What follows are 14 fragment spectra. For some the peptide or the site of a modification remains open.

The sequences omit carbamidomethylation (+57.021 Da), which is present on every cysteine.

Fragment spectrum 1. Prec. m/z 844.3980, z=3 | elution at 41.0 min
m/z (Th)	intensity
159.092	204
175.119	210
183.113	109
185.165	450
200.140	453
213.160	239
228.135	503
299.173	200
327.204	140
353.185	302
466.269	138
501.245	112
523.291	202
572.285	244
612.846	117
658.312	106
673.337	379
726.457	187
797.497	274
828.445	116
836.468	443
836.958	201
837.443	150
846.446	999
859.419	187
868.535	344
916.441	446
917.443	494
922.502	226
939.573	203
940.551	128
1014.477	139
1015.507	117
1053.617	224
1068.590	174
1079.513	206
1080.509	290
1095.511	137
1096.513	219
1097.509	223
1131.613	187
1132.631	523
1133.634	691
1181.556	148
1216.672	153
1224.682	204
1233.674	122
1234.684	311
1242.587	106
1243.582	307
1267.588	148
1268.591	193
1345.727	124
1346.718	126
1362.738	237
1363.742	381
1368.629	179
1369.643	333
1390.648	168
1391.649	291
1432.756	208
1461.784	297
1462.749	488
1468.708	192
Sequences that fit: unassigned

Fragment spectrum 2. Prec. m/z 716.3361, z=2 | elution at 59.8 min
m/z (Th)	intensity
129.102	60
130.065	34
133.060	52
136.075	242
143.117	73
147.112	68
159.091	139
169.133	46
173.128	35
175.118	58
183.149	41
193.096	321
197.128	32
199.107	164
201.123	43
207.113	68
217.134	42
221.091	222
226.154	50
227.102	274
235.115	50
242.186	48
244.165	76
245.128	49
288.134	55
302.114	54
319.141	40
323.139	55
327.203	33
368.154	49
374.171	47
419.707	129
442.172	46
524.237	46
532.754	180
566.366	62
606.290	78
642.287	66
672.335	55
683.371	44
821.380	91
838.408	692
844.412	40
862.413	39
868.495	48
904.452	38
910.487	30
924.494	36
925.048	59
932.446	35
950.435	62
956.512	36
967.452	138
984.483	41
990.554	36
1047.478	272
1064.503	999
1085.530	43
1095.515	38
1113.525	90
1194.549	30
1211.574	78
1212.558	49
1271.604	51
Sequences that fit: not identified

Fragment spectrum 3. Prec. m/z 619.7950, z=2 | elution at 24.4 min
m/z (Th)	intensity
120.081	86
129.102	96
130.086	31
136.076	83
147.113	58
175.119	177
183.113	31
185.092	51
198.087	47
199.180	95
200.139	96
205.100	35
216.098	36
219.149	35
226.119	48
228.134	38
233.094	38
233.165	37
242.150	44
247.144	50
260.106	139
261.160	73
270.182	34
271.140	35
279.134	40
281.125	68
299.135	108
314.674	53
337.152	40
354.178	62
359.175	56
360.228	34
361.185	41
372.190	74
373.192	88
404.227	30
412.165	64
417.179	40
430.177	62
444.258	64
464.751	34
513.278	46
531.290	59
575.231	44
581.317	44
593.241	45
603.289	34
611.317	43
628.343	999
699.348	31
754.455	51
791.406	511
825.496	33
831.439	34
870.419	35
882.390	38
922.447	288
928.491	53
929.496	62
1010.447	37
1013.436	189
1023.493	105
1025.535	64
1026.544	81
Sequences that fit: unknown

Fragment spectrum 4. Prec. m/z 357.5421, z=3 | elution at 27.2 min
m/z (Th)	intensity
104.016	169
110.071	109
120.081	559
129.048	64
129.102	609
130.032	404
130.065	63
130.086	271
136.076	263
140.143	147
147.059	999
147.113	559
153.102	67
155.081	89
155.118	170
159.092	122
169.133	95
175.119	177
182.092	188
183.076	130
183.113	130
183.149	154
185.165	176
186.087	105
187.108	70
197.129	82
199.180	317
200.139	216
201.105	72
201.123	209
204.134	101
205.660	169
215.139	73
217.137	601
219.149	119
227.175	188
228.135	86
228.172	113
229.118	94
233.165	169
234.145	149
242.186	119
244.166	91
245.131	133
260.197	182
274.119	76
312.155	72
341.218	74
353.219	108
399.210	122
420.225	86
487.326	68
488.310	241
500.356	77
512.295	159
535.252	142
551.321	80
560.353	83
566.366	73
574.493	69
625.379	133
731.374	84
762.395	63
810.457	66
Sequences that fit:
#1 LFGQLLHSR (prob. 80%)
Fragment ions: 110.071 [H immonium]; 120.081 [F immonium]; 175.119 [y1]; 233.165 [a2]; 399.210 [y3]; 512.295 [y4]; 625.379 [y5]; 810.457 [y7]

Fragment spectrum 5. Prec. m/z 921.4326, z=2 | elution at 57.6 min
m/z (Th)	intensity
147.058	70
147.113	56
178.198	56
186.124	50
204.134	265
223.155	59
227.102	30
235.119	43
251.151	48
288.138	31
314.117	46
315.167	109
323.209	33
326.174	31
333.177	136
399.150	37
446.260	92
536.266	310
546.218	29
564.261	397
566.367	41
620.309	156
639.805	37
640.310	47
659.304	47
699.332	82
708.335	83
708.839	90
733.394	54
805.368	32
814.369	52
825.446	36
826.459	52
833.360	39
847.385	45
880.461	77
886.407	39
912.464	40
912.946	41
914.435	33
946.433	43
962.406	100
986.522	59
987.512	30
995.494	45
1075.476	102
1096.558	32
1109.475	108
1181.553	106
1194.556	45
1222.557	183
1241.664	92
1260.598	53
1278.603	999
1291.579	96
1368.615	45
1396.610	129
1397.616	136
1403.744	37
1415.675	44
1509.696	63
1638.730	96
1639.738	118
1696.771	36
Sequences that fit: unknown

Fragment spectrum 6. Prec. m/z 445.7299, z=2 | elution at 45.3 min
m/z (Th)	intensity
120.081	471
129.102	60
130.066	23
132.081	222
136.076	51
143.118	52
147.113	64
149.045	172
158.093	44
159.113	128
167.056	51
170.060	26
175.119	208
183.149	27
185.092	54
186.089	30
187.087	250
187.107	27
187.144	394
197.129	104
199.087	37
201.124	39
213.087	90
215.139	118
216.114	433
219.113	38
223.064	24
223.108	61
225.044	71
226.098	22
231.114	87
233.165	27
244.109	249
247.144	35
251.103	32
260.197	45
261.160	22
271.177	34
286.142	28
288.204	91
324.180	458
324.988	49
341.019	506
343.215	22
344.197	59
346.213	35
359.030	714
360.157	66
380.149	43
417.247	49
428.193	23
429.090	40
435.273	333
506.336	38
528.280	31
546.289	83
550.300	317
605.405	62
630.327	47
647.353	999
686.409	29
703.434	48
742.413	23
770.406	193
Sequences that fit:
#1 GWPDFLR (prob. 90%)
Mods: none
Error: +0.7 ppm
Fragment ions: 120.081 [F immonium]; 158.093 [y1-NH3]; 175.119 [y1]; 185.092 [PD-CO internal]; 213.087 [PD internal]; 216.114 [a2]; 226.098 [b2-H2O]; 233.165 [FL-CO internal]; 244.109 [b2]; 261.160 [FL internal]; 271.177 [y2-NH3]; 288.204 [y2]; 324.180 [y5^2]; 360.157 [PDF internal]; 435.273 [y3]; 550.300 [y4]; 630.327 [y5-NH3]; 647.353 [y5]

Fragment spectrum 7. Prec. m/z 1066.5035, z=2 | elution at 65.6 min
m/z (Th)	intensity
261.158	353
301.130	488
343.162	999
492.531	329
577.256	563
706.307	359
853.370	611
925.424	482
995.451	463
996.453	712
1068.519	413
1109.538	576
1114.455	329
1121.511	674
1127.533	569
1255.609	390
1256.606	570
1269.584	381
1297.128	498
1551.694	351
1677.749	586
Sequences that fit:
#1 AAAEIYEEFLAAFEGSDGNK (prob. 90%)
Mods: none
Error: +8.4 ppm
Fragment ions: 261.158 [y2]; 343.162 [b4]; 577.256 [y6]; 706.307 [y7]; 853.370 [y8]; 995.451 [y10]; 1255.609 [y12]; 1256.606 [y12 isotope]

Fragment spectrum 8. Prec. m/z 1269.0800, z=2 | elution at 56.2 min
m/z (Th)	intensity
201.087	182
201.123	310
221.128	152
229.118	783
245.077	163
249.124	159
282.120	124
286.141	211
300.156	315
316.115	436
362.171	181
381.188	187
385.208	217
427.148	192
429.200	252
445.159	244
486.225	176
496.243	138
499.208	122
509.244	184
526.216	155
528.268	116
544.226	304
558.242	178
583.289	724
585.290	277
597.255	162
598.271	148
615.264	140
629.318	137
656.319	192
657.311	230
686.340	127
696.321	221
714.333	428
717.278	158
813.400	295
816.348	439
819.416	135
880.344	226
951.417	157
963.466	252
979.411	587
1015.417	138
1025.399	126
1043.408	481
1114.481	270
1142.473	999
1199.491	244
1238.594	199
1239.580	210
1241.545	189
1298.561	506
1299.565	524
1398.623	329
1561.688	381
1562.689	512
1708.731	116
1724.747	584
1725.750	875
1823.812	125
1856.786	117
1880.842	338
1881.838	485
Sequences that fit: unidentified

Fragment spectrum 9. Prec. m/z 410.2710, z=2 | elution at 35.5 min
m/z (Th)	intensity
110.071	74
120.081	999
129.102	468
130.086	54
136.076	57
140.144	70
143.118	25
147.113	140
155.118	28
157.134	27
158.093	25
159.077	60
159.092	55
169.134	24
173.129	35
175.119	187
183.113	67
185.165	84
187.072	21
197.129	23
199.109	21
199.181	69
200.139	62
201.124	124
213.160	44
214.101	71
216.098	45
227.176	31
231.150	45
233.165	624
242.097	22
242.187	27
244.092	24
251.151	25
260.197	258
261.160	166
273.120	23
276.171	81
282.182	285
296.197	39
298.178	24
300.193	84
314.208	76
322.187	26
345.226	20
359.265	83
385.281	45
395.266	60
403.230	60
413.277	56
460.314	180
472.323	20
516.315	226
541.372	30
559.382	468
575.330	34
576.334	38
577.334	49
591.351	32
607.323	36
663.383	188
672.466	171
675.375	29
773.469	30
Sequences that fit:
#1 FLVTVIK (prob. 95%)
Mods: none
Error: +1.1 ppm
Fragment ions: 120.081 [F immonium]; 129.102 [y1-H2O]; 130.086 [y1-NH3]; 147.113 [y1]; 173.129 [VT-CO internal]; 183.113 [VT-H2O internal]; 185.165 [LV-CO internal]; 201.124 [VT internal]; 213.160 [LV internal]; 233.165 [a2]; 242.187 [y2-H2O]; 260.197 [y2]; 261.160 [b2]; 282.182 [VTV-H2O internal]; 296.197 [LVT-H2O internal]; 300.193 [VTV internal]; 314.208 [LVT internal]; 359.265 [y3]; 413.277 [LVTV internal]; 460.314 [y4]; 541.372 [y5-H2O]; 559.382 [y5]; 672.466 [y6]

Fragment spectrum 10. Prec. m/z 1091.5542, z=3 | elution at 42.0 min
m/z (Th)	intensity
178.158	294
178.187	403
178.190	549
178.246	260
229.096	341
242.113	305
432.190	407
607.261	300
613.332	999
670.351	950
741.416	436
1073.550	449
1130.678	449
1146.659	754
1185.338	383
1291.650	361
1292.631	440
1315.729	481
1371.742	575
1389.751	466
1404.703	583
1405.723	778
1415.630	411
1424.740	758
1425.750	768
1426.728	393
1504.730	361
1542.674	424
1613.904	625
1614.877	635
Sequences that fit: no confident match

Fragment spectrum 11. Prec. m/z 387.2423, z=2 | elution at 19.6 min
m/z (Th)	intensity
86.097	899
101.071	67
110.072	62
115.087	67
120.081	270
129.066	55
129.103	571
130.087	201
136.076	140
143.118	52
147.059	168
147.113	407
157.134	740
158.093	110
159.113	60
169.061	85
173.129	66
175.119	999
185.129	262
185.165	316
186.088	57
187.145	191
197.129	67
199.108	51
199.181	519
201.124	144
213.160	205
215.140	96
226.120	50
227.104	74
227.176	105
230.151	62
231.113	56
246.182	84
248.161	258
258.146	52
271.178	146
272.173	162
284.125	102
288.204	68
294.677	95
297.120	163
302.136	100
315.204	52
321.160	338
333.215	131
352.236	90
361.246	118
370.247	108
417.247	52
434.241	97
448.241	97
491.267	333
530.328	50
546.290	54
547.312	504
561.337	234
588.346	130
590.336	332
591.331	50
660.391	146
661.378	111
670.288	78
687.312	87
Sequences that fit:
#1 LIVDSVK (prob. 95%)
Mods: none
Error: +0.8 ppm
Fragment ions: 86.097 [L/I immonium]; 129.103 [y1-H2O]; 130.087 [y1-NH3]; 147.113 [y1]; 199.181 [a2]; 227.176 [b2]; 246.182 [y2]; 284.125 [VDS-H2O internal]; 302.136 [VDS internal]; 315.204 [y3-H2O]; 333.215 [y3]; 448.241 [y4]; 547.312 [y5]; 660.391 [y6]

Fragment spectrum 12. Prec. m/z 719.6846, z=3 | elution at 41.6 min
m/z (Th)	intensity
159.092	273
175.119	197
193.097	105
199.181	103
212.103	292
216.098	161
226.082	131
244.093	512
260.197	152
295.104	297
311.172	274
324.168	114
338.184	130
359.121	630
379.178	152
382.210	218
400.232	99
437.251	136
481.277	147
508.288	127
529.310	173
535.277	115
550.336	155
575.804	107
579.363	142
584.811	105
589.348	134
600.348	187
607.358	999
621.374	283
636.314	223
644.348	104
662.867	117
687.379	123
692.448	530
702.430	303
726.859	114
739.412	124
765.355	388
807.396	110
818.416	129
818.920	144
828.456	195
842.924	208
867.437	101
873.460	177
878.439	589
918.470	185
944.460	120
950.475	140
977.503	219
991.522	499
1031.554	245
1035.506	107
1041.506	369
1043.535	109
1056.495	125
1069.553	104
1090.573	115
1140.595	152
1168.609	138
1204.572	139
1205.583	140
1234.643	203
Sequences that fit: not identified

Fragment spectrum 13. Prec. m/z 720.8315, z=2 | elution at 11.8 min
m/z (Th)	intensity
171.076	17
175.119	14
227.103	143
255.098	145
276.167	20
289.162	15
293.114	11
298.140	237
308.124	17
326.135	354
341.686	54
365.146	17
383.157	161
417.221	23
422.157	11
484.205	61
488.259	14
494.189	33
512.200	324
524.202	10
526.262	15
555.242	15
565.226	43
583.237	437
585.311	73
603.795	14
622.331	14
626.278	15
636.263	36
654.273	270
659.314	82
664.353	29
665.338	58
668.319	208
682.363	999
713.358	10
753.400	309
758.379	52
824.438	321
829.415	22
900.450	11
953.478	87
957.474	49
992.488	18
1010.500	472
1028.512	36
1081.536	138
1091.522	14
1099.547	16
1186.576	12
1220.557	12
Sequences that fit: none found

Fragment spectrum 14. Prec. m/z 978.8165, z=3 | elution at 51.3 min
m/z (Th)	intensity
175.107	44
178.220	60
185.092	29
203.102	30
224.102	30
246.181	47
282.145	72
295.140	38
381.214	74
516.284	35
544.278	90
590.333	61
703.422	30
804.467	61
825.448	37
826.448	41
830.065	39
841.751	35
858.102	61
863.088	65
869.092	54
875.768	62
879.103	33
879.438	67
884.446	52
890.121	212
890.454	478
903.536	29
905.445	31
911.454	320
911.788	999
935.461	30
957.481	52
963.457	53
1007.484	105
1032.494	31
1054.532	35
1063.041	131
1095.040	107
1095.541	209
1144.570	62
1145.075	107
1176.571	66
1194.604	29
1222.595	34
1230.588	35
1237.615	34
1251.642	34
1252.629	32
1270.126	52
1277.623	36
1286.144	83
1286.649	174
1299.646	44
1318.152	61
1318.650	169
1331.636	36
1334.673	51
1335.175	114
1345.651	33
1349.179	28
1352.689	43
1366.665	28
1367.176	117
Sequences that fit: unidentified

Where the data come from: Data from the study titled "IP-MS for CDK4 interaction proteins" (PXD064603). Sample species: Homo sapiens. Recorded for this sample: strain: HEK-293T; material: cells; genotype: Flag-CDK4 overexpression; treatment: anti-Flag immunoprecipitation; time: 48 h after transfection; extract: Flag M2-agarose pull-down, SDS-PAGE. The peptides result from digestion with trypsin. Precursors were fragmented using HCD; instrument: Orbitrap Fusion Lumos.